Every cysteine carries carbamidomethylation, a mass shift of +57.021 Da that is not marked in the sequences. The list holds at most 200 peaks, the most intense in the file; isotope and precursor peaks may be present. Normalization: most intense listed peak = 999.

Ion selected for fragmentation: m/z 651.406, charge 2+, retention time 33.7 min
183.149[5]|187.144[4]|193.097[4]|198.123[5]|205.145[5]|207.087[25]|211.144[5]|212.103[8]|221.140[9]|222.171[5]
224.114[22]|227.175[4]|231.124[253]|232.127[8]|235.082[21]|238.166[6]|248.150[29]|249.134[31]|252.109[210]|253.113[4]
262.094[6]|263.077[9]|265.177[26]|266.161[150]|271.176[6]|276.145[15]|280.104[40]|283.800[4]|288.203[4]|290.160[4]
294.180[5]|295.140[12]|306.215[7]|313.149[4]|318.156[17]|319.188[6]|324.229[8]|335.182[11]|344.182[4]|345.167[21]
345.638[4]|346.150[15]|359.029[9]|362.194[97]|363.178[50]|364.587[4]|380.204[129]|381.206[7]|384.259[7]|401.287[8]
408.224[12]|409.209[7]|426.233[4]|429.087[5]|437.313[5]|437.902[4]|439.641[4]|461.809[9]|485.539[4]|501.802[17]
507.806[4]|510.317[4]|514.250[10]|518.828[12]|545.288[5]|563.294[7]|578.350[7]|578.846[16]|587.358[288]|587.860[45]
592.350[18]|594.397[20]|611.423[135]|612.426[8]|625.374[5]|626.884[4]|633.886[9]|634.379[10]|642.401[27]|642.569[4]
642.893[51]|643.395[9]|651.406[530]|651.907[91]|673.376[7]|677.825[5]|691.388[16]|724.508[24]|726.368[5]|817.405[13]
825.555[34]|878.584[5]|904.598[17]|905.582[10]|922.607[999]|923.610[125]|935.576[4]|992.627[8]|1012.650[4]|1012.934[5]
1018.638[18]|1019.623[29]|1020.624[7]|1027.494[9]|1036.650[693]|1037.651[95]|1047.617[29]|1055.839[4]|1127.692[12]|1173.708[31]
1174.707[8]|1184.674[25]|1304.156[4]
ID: KHNPTIPILLR
Chance of being right: 99%
Modified residues: none
Calculated monoisotopic mass: 1300.7979 Da
Explained intensity: 84%
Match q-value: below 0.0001
Source protein: NADH dehydrogenase-like protein (CTHT_0014320, G0S1P3)
Location: 41-51
Taxon: Chaetomium thermophilum
Fragment annotation: internal IP-CO 183.149; internal IP 211.144; internal NP 212.103; internal HN-CO 224.114; internal IL 227.175; a2 238.166; b2-H2O 248.150; b2-NH3 249.134; internal HN 252.109; internal HN isotope 253.113; b2 266.161; y2-NH3 271.176; y2 288.203; internal NPT-H2O 295.140; y5++ 306.215; internal NPT 313.149; internal IPI 324.229; b3-H2O 362.194; b3-NH3 363.178; b3 380.204; b3 isotope 381.206; y3-NH3 384.259; y3 401.287; internal NPTI 426.233; internal IPIL 437.313; y8++ 461.809; b9++ 507.806; y9-NH3++ 510.317; y9++ 518.828; y10-H2O++ 578.350; y10-NH3++ 578.846; y10++ 587.358; y10++ isotope 587.860; y5-NH3 594.397; y5 611.423; y5 isotope 612.426; precursor-H2O++ 642.401; precursor-NH3++ 642.893; precursor-NH3++ isotope 643.395; precursor++ 651.406; precursor++ isotope 651.907; b6-H2O 673.376; b6 691.388; y6 724.508; y7 825.555; y8-H2O 904.598; y8-NH3 905.582; y8 922.607; y8 isotope 923.610; y9-H2O 1018.638; y9-NH3 1019.623; y9-NH3 isotope 1020.624; y9 1036.650; y9 isotope 1037.651; b10 1127.692; y10 1173.708; y10 isotope 1174.707

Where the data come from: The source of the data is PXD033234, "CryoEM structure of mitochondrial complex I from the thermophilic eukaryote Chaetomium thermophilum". organism=Thermochaetoides thermophila. Experimental condition: material: purified mitochondrial complex I. The proteins had been digested by trypsin. The mass spectrometer used was Orbitrap Fusion Lumos, with HCD as the fragmentation method.